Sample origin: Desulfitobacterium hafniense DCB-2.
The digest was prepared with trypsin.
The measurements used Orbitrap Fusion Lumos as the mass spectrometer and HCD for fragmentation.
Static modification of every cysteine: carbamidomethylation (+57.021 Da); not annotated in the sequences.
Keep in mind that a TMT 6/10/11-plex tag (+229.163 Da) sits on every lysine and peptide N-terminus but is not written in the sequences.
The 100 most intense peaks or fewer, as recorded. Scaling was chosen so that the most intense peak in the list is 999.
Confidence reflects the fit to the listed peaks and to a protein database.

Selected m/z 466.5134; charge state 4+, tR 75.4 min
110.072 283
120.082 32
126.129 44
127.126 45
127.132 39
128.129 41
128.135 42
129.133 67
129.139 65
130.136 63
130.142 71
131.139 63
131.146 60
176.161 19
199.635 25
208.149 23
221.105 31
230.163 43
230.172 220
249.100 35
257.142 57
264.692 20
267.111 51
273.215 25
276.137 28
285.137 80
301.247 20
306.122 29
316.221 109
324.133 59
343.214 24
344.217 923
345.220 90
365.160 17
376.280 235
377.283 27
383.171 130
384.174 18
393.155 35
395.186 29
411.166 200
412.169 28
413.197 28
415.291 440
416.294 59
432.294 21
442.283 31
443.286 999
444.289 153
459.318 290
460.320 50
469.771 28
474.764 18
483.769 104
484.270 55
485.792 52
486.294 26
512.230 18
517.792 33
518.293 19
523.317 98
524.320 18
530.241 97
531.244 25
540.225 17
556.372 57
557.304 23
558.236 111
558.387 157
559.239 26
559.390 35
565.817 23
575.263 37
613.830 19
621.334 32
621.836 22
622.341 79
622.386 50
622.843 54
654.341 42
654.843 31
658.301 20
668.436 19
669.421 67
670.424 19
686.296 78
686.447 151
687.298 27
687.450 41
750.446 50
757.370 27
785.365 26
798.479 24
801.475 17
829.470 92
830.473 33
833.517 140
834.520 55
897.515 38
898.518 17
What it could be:
1. NVISGEHFQVM(+15.99)K, probability 0.99
Mods: oxidation on M11
Elemental formula: C77[13C]8H137N19[15N]2O23S
Monoisotopic mass: 1862.0126 Da
Precursor error: +6.4 ppm
Explained intensity: 85%
Bonds covered: 9 of 11
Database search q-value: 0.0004
Taxon: Desulfitobacterium hafniense
Stretches of unproven order: S4-E6
Matched peaks: 110.07 -> imm H | 120.08 -> imm F | 126.13 -> reporter ion | 127.13 -> reporter ion | 127.13 -> reporter ion | 128.13 -> reporter ion | 128.14 -> reporter ion | 129.13 -> reporter ion | 129.14 -> reporter ion | 130.14 -> reporter ion | 130.14 -> reporter ion | 131.14 -> reporter ion | 131.15 -> reporter ion | 230.17 -> whole tag | 249.10 -> int(EH-H2O) | 257.14 -> int(HF-CO) | 267.11 -> int(EH) | 276.14 -> int(FQ) | 285.14 -> int(HF) | 306.12 -> int(GEH-H2O) | 316.22 -> a1 | 324.13 -> int(GEH) | 344.22 -> b1 | 345.22 -> b1 13C | 376.28 -> y1 | 377.28 -> y1 13C | 411.17 -> int(SGEH) | 412.17 -> int(SGEH) 13C | 413.20 -> int(HFQ) | 415.29 -> a2 | 416.29 -> a2 13C | 443.29 -> b2 | 444.29 -> b2 13C | 459.32 -> y2-CH4SO | 460.32 -> y2-CH4SO 13C | 474.76 -> b7-H2O^2 | 483.77 -> b7^2 | 484.27 -> b7^2 13C | 485.79 -> y6-CH4SO^2 | 486.29 -> y6-CH4SO^2 13C | 517.79 -> y6^2 | 518.29 -> y6^2 13C | 523.32 -> y2 | 524.32 -> y2 13C | 556.37 -> b3 | 557.30 -> b8^2 | 558.39 -> y3-CH4SO | 559.39 -> y3-CH4SO 13C | 621.33 -> b9^2 | 621.84 -> b9^2 13C | 622.34 -> y9-CH4SO^2 | 622.39 -> y3 | 622.84 -> y9-CH4SO^2 13C | 654.34 -> y9^2 | 654.84 -> y9^2 13C | 686.45 -> y4-CH4SO | 687.45 -> y4-CH4SO 13C | 750.45 -> y4 | 801.48 -> a6 | 829.47 -> b6 | 830.47 -> b6 13C | 833.52 -> y5-CH4SO | 834.52 -> y5-CH4SO 13C | 897.52 -> y5 | 898.52 -> y5 13C